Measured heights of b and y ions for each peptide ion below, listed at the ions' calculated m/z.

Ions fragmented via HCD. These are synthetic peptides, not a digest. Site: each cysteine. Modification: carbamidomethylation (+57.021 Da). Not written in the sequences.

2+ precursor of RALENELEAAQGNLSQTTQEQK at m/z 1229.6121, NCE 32
mz 955.48 | y 100 | assignment b8
mz 1225.62 | y 100 | assignment b11
mz 1026.52 | y 80 | assignment b9
mz 1097.56 | y 73 | assignment b10
mz 734.37 | y 60 | assignment y6
mz 633.32 | y 53 | assignment y5
mz 713.36 | y 53 | assignment b6
mz 1233.61 | y 53 | assignment y11
mz 949.46 | y 47 | assignment y8
mz 1509.77 | y 47 | assignment b14
mz 532.27 | y 40 | assignment y4
mz 826.44 | y 40 | assignment b7
mz 1724.86 | y 40 | assignment b16
mz 275.17 | y 33 | assignment y2
mz 404.21 | y 33 | assignment y3
mz 470.27 | y 33 | assignment b4
mz 1596.80 | y 33 | assignment b15
mz 1396.68 | y 27 | assignment b13
mz 755.39 | y 20 | assignment b14^2
mz 862.43 | y 20 | assignment y7
mz 1062.54 | y 20 | assignment y9
mz 1282.64 | y 20 | assignment b12
mz 1503.74 | y 20 | assignment y14
mz 147.11 | y 13 | assignment y1
mz 341.23 | y 13 | assignment b3
mz 584.32 | y 13 | assignment b5
mz 1176.59 | y 13 | assignment y10
mz 1361.67 | y 13 | assignment y12
mz 1432.70 | y 13 | assignment y13
mz 1825.90 | y 13 | assignment b17

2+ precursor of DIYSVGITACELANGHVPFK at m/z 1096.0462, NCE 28
mz 391.23 | y 100 | assignment y3
mz 635.30 | y 32 | assignment b6
mz 1443.70 | y 32 | assignment y13
mz 807.41 | y 29 | assignment y15^2
mz 981.99 | y 27 | assignment y18^2
mz 900.46 | y 25 | assignment y17^2
mz 1271.62 | y 24 | assignment y11
mz 479.21 | y 23 | assignment b4
mz 856.94 | y 20 | assignment y16^2
mz 229.12 | y 17 | assignment b2
mz 1342.66 | y 17 | assignment y12
mz 392.18 | y 16 | assignment b3
mz 869.46 | y 15 | assignment y8
mz 490.30 | y 14 | assignment y4
mz 748.39 | y 14 | assignment b7
mz 798.43 | y 14 | assignment y7
mz 684.38 | y 11 | assignment y6
mz 1613.81 | y 10 | assignment y15
mz 849.44 | y 9 | assignment b8
mz 1111.59 | y 7 | assignment y10
mz 147.11 | y 5 | assignment y1
mz 627.36 | y 5 | assignment y5
mz 636.31 | y 5 | assignment y11^2
mz 778.90 | y 5 | assignment y14^2
mz 1038.53 | y 5 | assignment y19^2
mz 722.36 | y 4 | assignment y13^2
mz 294.18 | y 3 | assignment y2
mz 578.28 | y 3 | assignment b5

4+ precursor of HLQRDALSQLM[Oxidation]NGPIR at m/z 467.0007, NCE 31
mz 525.28 | y 100 | assignment b9^2
mz 442.28 | y 58 | assignment y4
mz 516.27 | y 50 | assignment y9^2
mz 556.32 | y 44 | assignment y5
mz 461.25 | y 40 | assignment b8^2
mz 175.12 | y 29 | assignment y1
mz 417.73 | y 29 | assignment b7^2
mz 385.26 | y 28 | assignment y3
mz 581.82 | y 26 | assignment b10^2
mz 361.19 | y 21 | assignment b6^2
mz 251.15 | y 16 | assignment b2
mz 325.67 | y 13 | assignment b5^2
mz 921.49 | y 12 | assignment b8
mz 535.31 | y 8 | assignment b4
mz 703.36 | y 8 | assignment y6
mz 834.46 | y 8 | assignment b7
mz 1049.55 | y 8 | assignment b9
mz 193.13 | y 4 | assignment y3^2
mz 288.20 | y 4 | assignment y2
mz 721.37 | y 4 | assignment b6

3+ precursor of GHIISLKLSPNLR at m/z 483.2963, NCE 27
mz 586.33 | y 100 | assignment y5
mz 627.40 | y 100 | assignment y11^2
mz 195.09 | y 96 | assignment b2
mz 699.41 | y 91 | assignment y6
mz 499.30 | y 78 | assignment y4
mz 570.86 | y 64 | assignment y10^2
mz 308.17 | y 47 | assignment b3
mz 514.32 | y 24 | assignment y9^2
mz 621.37 | y 24 | assignment b6
mz 414.26 | y 20 | assignment y7^2
mz 431.78 | y 20 | assignment b8^2
mz 250.15 | y 18 | assignment y4^2
mz 508.29 | y 16 | assignment b5
mz 421.26 | y 13 | assignment b4
mz 475.30 | y 13 | assignment b9^2
mz 827.51 | y 13 | assignment y7
mz 749.47 | y 9 | assignment b7
mz 175.12 | y 7 | assignment y1
mz 470.80 | y 7 | assignment y8^2
mz 1027.63 | y 7 | assignment y9
mz 293.67 | y 4 | assignment y5^2
mz 375.24 | y 4 | assignment b7^2